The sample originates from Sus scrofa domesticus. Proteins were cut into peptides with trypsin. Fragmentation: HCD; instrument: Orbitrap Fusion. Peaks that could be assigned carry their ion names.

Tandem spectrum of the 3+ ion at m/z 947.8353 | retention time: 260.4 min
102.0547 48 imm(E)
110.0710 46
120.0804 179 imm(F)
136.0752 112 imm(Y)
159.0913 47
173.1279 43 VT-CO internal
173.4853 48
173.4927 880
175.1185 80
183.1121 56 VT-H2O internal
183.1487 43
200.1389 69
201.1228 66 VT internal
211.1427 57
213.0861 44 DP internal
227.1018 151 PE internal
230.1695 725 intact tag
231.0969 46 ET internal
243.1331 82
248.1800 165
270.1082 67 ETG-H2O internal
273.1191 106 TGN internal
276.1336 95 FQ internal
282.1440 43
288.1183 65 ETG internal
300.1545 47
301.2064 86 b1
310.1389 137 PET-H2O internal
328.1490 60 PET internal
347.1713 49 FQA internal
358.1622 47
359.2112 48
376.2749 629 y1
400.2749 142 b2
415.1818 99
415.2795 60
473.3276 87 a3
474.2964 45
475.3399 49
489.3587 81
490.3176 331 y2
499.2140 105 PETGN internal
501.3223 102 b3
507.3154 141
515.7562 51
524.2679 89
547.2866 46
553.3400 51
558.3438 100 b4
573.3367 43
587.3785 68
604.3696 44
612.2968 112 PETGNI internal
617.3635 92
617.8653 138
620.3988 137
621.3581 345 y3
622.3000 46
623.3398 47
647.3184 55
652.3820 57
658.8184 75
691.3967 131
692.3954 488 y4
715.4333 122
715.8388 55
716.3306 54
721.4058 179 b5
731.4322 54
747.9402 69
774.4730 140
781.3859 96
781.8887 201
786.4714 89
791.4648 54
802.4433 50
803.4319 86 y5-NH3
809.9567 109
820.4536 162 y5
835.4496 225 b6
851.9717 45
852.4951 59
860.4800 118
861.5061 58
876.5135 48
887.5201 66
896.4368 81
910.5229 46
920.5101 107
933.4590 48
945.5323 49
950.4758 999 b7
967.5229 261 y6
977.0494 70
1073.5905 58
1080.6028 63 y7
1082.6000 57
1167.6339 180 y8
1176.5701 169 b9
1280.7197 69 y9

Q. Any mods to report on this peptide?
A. Yes. What should be reported: a TMT 6/10/11-plex tag on the N-terminus and a TMT 6/10/11-plex tag on K22.

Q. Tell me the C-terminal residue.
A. Lysine, written K.

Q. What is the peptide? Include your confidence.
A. (tmt)-AVTGYNDPETGNIISLFQAMNK(tmt)
Certainty: 99%
Other possibilities: none found

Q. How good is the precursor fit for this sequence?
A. The theoretical value, m/z 947.8334, yields a relative error of +2.0 ppm.